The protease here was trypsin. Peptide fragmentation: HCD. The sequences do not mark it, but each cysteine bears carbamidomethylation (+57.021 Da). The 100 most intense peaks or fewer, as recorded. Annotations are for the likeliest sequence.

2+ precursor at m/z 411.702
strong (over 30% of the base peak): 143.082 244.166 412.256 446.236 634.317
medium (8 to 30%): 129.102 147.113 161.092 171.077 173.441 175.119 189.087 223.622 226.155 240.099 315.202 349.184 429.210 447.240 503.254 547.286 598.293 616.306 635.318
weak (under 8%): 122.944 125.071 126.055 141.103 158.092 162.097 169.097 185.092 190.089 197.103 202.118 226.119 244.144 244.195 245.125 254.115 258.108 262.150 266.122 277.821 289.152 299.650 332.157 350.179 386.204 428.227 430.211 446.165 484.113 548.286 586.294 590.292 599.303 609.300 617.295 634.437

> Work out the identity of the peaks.
- y1 +R, 175.119
- y2 +S, 262.150
- y3 +S, 349.184
- y4 +P, 446.236
- y4++, 223.622
- y5 +T, 547.286
- y6 +S, 634.317
- b2 +ST, 189.087
- y1-NH3, 158.092
- y2-H2O, 244.144
- y2-NH3, 245.125
- y3-NH3, 332.157
- y4-H2O, 428.227
- y4-NH3, 429.210
- y6-H2O, 616.306
- y6-NH3, 617.295
- b2-H2O, 171.077
- b3-H2O, 258.108
- a2, 161.092
- internal PS, 185.092
- a2 isotope, 162.097
- b2 isotope, 190.089
- y4-NH3 isotope, 430.211
- y4 isotope, 447.240
- y5 isotope, 548.286
- y6 isotope, 635.318

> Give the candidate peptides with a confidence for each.
STSTPSSR
How sure: 99%

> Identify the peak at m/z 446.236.
The ion y4 accounts for m/z 446.236: the last 4 residues (PSSR), charge 1+.